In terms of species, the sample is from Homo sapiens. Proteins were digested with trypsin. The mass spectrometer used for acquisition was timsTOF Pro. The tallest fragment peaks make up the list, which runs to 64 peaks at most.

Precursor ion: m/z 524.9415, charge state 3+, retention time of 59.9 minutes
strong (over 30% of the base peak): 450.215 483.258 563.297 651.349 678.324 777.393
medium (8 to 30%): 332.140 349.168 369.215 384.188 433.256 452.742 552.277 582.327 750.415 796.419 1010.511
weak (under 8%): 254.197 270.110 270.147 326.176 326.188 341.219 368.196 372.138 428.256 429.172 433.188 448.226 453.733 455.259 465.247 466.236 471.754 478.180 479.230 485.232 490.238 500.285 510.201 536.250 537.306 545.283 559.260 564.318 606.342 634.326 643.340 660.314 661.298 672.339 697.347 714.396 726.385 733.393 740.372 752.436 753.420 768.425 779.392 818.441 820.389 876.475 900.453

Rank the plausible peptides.
VPTANVS(fo)VVDLTC(pam)R (90%)

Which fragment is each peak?
678.32 → y5
450.22 → y3
563.30 → y4
483.26 → b5
777.39 → y6
384.19 → PTAN internal
582.33 → b6
369.22 → b4
1010.51 → b10
349.17 → y2
796.42 → b8
332.14 → y2-17
660.31 → y5-18
466.24 → b5-17
433.19 → y3-17
779.39 → b8-17
697.35 → b7
465.25 → b5-18
270.15 → PTA internal
876.48 → y7
545.28 → y4-18
341.22 → a4
768.43 → a8
455.26 → a5
661.30 → y5-17
564.32 → b6-18